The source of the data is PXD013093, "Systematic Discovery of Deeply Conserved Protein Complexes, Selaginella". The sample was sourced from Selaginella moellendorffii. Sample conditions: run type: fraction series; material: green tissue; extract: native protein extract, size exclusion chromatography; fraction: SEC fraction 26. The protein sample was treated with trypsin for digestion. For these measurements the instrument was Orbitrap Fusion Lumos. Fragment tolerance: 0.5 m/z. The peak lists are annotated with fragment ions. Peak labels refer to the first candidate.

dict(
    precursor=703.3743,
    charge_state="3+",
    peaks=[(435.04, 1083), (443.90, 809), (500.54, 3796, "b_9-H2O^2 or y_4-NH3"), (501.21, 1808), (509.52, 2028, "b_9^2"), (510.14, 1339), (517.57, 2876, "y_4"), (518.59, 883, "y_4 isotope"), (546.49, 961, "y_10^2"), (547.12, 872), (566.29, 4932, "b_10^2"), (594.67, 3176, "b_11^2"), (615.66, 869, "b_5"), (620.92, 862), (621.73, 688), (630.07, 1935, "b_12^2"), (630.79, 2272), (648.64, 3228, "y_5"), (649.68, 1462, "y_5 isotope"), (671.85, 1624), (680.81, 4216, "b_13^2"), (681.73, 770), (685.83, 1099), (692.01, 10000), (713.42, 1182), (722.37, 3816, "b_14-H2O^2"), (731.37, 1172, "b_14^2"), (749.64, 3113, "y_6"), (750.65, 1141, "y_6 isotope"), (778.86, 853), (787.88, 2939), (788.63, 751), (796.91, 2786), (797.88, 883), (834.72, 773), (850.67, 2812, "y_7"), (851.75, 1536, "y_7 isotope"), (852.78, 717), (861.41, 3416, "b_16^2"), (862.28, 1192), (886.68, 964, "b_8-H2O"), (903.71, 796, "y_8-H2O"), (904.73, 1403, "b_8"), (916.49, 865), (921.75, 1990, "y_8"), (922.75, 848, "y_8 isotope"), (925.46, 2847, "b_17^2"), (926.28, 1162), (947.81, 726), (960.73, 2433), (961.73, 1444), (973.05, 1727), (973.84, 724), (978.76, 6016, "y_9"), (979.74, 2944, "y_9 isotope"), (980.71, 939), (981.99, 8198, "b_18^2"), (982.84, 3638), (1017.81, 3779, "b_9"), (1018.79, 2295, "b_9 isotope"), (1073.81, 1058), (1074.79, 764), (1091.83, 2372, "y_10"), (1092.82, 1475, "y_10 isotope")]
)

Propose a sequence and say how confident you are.
DRPFVTSTIIGATTMEQLK
Conf.: near certain
Other contenders: none close

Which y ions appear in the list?
y4, y5, y6, y7, y8, y9 and y10.

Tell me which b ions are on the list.
b5, b8, b9, b10, b11, b12, b13, b14, b16, b17 and b18.

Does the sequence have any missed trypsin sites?
Missed sites: 0.

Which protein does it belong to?
NADP-dependent oxidoreductase domain-containing protein (SELMODRAFT_148450, D8RMR2), residues 305 to 323.